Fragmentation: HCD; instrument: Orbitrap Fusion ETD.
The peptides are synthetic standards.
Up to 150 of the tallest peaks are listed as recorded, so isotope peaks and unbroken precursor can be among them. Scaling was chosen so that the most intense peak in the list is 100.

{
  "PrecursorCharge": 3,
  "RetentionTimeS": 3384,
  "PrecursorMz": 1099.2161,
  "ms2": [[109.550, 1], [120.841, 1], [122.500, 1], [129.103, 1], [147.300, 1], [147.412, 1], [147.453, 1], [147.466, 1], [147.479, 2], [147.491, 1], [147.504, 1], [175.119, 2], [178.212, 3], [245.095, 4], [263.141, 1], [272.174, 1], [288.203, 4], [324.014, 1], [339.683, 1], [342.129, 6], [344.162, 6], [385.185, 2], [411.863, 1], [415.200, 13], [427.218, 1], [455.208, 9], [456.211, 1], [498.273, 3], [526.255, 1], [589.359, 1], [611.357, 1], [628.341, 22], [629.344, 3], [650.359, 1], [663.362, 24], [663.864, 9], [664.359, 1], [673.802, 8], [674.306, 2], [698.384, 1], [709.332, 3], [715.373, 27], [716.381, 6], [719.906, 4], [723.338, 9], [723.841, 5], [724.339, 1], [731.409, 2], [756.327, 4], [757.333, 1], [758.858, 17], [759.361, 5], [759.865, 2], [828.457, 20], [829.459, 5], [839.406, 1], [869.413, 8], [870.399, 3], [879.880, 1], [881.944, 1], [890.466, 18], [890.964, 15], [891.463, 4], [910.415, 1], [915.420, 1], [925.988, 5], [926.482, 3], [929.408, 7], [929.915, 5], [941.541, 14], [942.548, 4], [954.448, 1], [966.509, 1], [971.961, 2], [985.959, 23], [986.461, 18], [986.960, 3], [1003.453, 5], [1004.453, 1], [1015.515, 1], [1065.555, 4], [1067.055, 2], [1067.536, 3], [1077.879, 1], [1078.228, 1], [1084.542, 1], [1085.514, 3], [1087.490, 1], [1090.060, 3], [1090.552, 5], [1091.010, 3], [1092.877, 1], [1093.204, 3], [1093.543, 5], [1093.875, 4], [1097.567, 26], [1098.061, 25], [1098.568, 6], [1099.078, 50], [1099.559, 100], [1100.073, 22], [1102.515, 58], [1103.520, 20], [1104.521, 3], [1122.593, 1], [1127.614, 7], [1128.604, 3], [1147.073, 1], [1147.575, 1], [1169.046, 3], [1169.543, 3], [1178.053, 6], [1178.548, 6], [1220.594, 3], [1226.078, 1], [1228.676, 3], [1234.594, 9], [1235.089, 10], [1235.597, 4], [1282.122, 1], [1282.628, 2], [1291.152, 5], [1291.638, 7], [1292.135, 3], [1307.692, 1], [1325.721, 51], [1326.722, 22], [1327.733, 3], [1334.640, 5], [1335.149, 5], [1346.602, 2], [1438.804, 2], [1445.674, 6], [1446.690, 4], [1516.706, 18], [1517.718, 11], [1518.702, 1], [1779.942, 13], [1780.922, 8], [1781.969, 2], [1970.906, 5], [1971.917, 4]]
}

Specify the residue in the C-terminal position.
The residue is arginine (R).

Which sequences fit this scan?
{"SSYDAQTHLVPM[+15.9949]VAPDELPTWILSPQDLR": "99%"}

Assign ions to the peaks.
1102.515 [b10] | 1325.721 [y11] | 715.373 [y6] | 1097.567 [y19^2+] | 1098.061 [y19^2+ isotope] | 663.362 [y11^2+] | 985.959 [b18^2+] | 628.341 [y5] | 1326.722 [y11 isotope] | 828.457 [y7] | 1103.520 [b10 isotope] | 890.466 [y15^2+] | 1516.706 [b14] | 986.461 [b18^2+ isotope] | 758.858 [b14^2+] | 890.964 [y15^2+ isotope] | 941.541 [y8] | 1779.942 [y15] | 415.200 [internal-PM[+15.9949]VA] | 1517.718 [b14 isotope] | 1235.089 [b22^2+ isotope] | 663.864 [y11^2+ isotope] | 455.208 [internal-PDEL] | 723.338 [b13^2+] | 1234.594 [b22^2+] | 1780.922 [y15 isotope] | 673.802 [b12^2+] | 929.408 [b17^2+] | 1127.614 [y9] | 344.162 [internal-VPM[+15.9949]] | 1178.548 [b21^2+ isotope] | 1098.568 [y19^2+ 2nd isotope] | 1178.053 [b21^2+] | 342.129 [internal-PDE] | 716.381 [y6 isotope] | 1445.674 [b13] | 1970.906 [b18] | 1093.543 [p-H2O^3+ isotope] | 759.361 [b14^2+ isotope] | 829.459 [y7 isotope] | 723.841 [b13^2+ isotope] | 929.915 [b17^2+ isotope] | 925.988 [y16^2+] | 1335.149 [b24^2+ isotope] | 1003.453 [b9] | 1334.640 [b24^2+] | 245.095 [internal-PM[+15.9949]] | 1065.555 [y19-CH4SO^2+] | 288.203 [y2] | 719.906 [y12^2+] | 891.463 [y15^2+ 2nd isotope] | 1446.690 [b13 isotope] | 1971.917 [b18 isotope] | 1235.597 [b22^2+ 2nd isotope] | 1093.875 [p-H2O^3+ 2nd isotope] | 942.548 [y8 isotope] | 986.960 [b18^2+ 2nd isotope] | 1327.733 [y11 2nd isotope] | 1128.604 [y9 isotope] | 926.482 [y16^2+ isotope] | 1169.543 [b21-H2O^2+ isotope] | 1104.521 [b10 2nd isotope] | 1169.046 [b21-H2O^2+] | 498.273 [internal-LPTW] | 1228.676 [y10] | 629.344 [y5 isotope] | 1093.204 [p-H2O^3+] | 385.185 [internal-PTW] | 1282.628 [b23-H2O^2+ isotope] | 175.119 [y1] | 759.865 [b14^2+ 2nd isotope] | 1346.602 [b12] | 1438.804 [y12] | 674.306 [b12^2+ isotope] | 611.357 [internal-PTWIL] | 698.384 [internal-PTWILS] | 1518.702 [b14 2nd isotope] | 1004.453 [b9 isotope] | 1078.228 [p-CH4SO^3+ isotope] | 1282.122 [b23-H2O^2+] | 881.944 [y15-NH3^2+] | 724.339 [b13^2+ 2nd isotope] | 1226.078 [b22-NH3^2+] | 456.211 [internal-PDEL isotope] | 1077.879 [p-CH4SO^3+] | 966.509 [y17-H2O^2+] | 664.359 [y11^2+ 2nd isotope]